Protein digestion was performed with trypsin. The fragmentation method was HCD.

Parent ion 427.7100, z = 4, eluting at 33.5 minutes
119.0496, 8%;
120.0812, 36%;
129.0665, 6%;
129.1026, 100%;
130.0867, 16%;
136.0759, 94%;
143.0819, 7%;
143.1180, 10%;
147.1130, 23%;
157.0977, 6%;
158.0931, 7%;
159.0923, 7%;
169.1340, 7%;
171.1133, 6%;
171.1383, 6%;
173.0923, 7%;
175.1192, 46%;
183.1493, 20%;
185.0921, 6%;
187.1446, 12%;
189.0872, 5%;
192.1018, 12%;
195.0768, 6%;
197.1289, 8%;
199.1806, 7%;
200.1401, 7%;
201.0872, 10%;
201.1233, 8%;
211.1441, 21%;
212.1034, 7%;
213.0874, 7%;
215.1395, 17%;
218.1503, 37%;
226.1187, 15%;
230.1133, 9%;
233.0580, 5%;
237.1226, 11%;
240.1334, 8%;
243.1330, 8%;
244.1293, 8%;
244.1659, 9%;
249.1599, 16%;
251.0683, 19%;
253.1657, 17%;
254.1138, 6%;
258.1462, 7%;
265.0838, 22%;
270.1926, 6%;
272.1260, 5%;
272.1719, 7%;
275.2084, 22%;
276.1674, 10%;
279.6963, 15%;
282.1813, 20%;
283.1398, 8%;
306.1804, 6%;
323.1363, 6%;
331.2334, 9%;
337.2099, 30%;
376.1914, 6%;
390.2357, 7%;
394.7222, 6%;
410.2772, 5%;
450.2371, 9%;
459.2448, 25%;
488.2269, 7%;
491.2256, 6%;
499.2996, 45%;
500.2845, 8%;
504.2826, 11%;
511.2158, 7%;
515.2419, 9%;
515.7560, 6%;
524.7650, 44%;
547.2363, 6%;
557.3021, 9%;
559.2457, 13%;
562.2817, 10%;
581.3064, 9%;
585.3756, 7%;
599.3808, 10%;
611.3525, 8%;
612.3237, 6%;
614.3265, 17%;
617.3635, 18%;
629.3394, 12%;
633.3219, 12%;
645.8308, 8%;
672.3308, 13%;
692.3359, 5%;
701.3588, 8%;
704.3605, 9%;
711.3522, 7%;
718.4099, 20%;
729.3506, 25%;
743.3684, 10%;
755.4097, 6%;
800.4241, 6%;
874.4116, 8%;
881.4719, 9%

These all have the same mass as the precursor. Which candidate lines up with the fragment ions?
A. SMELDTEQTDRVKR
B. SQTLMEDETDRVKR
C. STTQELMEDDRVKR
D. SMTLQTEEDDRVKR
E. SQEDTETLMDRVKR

(C)
The b and y ion matches total 3 for A, 3 for B, 10 for C, 5 for D and 3 for E.

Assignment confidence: fairly confident
Peak labels: {"y1-NH3": 158.0931, "y1": 175.1192, "b2": 189.0872, "b3-H2O": 272.1260, "y4²⁺": 279.6963, "y5²⁺": 337.2099, "y6²⁺": 394.7222, "y7-H2O²⁺": 450.2371, "y7²⁺": 459.2448, "y8-H2O²⁺": 515.7560, "y8²⁺": 524.7650, "b5": 547.2363, "y9²⁺": 581.3064, "y10²⁺": 645.8308}
Further peaks fit a co-eluting peptide: LRTEGDGVYTLNDKK [z=4] - y1 147.1130, b2 270.1926, y2 275.2084, y3 390.2357, b4 500.2845, b5 557.3021, y5 617.3635, b6 672.3308, y6 718.4099, b7 729.3506, y7 881.4719